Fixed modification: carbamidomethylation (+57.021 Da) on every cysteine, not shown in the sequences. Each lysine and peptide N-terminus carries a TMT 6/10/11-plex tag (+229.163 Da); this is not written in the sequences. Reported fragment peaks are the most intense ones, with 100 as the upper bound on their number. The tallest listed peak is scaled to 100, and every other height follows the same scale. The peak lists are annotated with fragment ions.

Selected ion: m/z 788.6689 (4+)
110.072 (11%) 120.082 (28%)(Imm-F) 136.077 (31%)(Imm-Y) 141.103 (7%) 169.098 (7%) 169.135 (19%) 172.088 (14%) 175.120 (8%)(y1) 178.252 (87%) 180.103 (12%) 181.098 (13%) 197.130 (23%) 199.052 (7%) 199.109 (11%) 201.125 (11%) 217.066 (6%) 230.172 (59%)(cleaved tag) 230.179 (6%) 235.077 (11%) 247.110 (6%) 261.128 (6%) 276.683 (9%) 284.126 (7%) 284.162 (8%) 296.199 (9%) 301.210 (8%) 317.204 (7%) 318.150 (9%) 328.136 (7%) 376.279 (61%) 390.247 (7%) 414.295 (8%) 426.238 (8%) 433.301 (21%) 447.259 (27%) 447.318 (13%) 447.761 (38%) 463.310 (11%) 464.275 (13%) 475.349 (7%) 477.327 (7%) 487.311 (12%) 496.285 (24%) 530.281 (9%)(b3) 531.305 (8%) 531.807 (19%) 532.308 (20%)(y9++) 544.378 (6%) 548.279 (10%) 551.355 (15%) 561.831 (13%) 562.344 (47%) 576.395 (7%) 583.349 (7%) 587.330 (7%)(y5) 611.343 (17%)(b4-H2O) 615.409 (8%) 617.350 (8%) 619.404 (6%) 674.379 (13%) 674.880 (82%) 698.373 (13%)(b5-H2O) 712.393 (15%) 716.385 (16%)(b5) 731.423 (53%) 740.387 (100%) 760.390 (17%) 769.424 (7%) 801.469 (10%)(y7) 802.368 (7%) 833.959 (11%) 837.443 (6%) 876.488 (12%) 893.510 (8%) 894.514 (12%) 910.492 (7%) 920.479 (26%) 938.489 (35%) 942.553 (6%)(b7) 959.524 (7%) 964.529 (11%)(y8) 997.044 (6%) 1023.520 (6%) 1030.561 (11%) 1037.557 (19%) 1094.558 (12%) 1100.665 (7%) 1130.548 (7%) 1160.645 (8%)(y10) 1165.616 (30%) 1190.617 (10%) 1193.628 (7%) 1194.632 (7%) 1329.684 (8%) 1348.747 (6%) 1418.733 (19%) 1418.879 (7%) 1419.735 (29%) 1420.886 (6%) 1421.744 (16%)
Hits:
#1 GNEVSIIFQDPM(ox)TSLNPVYTIGNQIR: 90%
Elemental formula: C136[13C]4H224N35[15N]O44S
Bond coverage: 9 of 25
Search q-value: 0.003
Protein's organism: Desulfitobacterium hafniense

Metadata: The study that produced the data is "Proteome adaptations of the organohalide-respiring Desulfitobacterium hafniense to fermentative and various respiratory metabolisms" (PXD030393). The specimen is from Desulfitobacterium hafniense DCB-2. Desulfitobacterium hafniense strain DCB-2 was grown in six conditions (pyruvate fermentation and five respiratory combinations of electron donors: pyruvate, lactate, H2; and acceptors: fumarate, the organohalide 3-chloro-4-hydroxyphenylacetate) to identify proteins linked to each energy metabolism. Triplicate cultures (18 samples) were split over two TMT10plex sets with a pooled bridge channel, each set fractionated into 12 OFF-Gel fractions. Sample conditions: strain: DCB-2; material: cells; extract: OFF-Gel peptide fraction; fraction: 01. Digested with trypsin. MS/MS on Orbitrap Fusion Lumos, fragmentation by HCD.